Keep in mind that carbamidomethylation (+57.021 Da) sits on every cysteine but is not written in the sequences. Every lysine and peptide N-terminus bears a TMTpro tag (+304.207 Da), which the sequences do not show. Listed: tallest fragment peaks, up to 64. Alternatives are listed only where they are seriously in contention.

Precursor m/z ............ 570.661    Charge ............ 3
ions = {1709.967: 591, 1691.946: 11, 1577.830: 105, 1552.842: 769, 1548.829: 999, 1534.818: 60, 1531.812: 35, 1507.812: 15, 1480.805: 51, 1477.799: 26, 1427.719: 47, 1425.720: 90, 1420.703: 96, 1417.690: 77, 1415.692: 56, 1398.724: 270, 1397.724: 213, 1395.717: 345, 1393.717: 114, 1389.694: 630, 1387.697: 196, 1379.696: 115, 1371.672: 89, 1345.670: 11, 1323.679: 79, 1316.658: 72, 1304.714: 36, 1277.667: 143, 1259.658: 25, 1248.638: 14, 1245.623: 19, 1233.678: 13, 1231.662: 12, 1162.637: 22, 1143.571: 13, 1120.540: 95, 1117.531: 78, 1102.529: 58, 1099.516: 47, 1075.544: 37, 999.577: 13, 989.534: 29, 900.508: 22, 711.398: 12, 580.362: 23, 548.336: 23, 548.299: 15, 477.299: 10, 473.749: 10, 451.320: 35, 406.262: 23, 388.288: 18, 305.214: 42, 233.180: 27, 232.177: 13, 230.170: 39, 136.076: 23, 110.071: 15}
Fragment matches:
* 136.08 = Y immonium
* 305.21 = intact tag
* 406.26 = b_1
* 451.32 = y_1
* 477.30 = b_2
* 548.34 = b_3
* 711.40 = b_4
* 900.51 = y_5
* 999.58 = y_6
* 1162.64 = y_7
* 1231.66 = a_9
* 1233.68 = y_8
* 1259.66 = b_9
* 1304.71 = y_9
* 1709.97 = p
Ranked matches:
* TAAYVNAIEK plus a sodium ion in place of a proton (+21.982 Da), site not determined [about even, 40%]
* anything else [about even, 60%]
Observed mass: 1708.961 Da

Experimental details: The biological material was derived from Rattus norvegicus. Conditions of this sample: material: hippocampus; time: aged (70 weeks old at start); tmt mix: ethanol gavage and water gavage rats; fraction: 17. Digestion: trypsin. Acquisition was done on Q Exactive HF.